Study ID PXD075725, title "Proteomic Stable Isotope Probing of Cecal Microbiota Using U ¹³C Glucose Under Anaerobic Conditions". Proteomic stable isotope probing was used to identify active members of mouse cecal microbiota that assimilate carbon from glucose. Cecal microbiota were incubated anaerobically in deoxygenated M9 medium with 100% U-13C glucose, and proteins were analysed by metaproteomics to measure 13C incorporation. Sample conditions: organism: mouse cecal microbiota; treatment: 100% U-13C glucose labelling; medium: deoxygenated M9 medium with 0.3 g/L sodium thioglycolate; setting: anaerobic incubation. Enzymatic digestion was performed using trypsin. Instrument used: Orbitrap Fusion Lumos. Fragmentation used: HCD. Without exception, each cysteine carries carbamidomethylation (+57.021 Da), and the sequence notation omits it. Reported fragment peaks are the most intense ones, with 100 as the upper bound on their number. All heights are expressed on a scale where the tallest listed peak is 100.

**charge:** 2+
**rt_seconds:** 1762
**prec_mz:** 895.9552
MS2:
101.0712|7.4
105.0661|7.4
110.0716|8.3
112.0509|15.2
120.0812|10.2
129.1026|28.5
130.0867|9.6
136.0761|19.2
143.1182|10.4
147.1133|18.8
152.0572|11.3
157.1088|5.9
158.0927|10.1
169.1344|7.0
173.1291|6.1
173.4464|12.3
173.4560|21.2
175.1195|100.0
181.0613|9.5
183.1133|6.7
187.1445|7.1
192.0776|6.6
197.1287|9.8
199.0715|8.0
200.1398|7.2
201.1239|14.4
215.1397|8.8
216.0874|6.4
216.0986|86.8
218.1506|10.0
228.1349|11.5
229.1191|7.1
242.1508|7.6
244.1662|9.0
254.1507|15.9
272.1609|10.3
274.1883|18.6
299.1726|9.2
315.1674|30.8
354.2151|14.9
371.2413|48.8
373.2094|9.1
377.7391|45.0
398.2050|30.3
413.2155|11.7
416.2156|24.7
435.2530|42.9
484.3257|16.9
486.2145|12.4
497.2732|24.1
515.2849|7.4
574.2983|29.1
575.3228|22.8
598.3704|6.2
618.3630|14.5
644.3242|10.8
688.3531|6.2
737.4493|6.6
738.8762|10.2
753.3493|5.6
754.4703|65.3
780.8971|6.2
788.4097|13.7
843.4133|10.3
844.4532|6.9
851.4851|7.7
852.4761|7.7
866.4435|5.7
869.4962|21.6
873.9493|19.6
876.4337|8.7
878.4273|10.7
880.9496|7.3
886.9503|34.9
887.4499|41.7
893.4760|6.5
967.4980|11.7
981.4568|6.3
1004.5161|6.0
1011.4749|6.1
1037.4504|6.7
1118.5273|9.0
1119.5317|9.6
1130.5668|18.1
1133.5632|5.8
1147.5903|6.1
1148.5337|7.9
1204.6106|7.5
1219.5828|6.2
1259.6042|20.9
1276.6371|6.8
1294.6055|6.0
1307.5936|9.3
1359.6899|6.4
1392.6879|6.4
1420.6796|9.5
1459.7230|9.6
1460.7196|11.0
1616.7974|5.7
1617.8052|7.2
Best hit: SQVTVEYDDNRIPVR
Conf.: 0.99
Precursor error: -0.0 ppm
Backbone bonds with an ion: 11 of 14
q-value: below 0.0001
Neutral mass: 1789.896 Da
Peak labels: y1 175.1195, y2 274.1883, y3 371.2413, y4 484.3257, y6 754.4703, y7 869.4962, y7++ 435.2530, y9 1147.5903, y9++ 574.2983, y10 1276.6371, y11++ 688.3531, y12++ 738.8762, y13++ 788.4097, b2 216.0986, b3 315.1674, b4 416.2156, b5 515.2849, b6 644.3242, b9 1037.4504, b11 1307.5936, b12 1420.6796, b14 1616.7974, y1-H2O 157.1088, y1-NH3 158.0927, y3-NH3 354.2151, y6-NH3 737.4493, y7-H2O 851.4851, y7-NH3 852.4761, y8-NH3 967.4980, y9-NH3 1130.5668, y10-NH3 1259.6042, y12-NH3 1459.7230, b2-NH3 199.0715, b4-H2O 398.2050, b5-H2O 497.2732, a12 1392.6879, prec-H2O++ 886.9503, prec-NH3++ 887.4499, internal PV-CO 169.1344, internal VT-CO 173.1291, internal VT-H2O 183.1133, internal PV 197.1287, internal QV-CO 200.1398, internal VT 201.1239, internal QV 228.1349, internal VE 229.1191, imm. Q 101.0712, imm. Y 136.0761, y12-NH3 isotope 1460.7196, b14 isotope 1617.8052